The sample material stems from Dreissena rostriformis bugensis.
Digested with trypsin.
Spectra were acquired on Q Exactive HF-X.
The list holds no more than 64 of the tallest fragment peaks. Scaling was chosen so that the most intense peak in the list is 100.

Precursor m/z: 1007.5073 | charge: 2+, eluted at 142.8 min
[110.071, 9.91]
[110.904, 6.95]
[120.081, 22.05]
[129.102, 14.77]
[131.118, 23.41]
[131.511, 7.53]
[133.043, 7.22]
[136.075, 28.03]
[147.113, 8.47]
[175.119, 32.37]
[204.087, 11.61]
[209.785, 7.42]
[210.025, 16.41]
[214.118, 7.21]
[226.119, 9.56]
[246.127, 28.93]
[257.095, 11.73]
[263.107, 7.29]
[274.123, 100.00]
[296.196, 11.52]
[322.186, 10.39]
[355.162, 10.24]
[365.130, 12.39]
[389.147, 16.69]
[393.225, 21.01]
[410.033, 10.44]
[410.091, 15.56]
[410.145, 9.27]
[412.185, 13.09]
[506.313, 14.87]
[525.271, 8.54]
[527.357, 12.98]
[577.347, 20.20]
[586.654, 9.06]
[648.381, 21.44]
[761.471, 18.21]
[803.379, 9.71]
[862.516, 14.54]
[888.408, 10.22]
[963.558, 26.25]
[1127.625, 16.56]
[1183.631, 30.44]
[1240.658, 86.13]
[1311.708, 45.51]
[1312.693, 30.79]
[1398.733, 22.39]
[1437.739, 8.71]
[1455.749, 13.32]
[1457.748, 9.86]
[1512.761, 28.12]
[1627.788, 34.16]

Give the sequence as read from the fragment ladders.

Neutral precursor mass: 2013.000 Da, from m/z 1007.5073 at charge 2+.

y series read C-terminus first; origin at water plus a proton (19.018):
y1 175.119: +156.101 = R
y2 322.186: +147.067 = F
y3 393.225: +71.039 = A
y4 506.313: +113.088 = L/I
y5 577.347: +71.034 = A
y6 648.381: +71.034 = A
y7 761.471: +113.090 = L/I
y8 862.516: +101.045 = T
y9 963.558: +101.042 = T
y11 1183.631: +220.073 = a gap consistent with G + Y
y12 1240.658: +57.027 = G
y13 1311.708: +71.050 = A
y14 1398.733: +87.025 = S
y15 1455.749: +57.016 = G
y16 1512.761: +57.012 = G
y17 1627.788: +115.027 = D
Last y ion to whole peptide (MH+): 386.22 = an unassigned stretch

So far the sequence reads (386.22 Da)DGGSAG(220.073 Da)TTLAALAFR, with masses in place of the unread parts. I and L are not distinguished.

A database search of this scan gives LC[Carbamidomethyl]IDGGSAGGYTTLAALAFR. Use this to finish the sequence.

LC[Carbamidomethyl]I accounts for the 386.22 gap (calc. 386.199).
GY accounts for the 220.073 gap (calc. 220.085).
Total: 2012.999 Da calculated, 2013.000 Da from the precursor.

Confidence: secure
Ions assigned: 274.123 b2; 1240.658 y12; 1311.708 y13; 1627.788 y17; 175.119 y1; 1183.631 y11; 246.127 a2; 1512.761 y16; 136.075 immonium Y; 963.558 y9; 1398.733 y14; 120.081 immonium F; 648.381 y6; 393.225 y3; 577.347 y5; 761.471 y7; 389.147 internal C[Carbamidomethyl]ID; 506.313 y4; 862.516 y8; 1455.749 y15; 322.186 y2; 1437.739 y15-H2O; 133.043 immonium C(cam)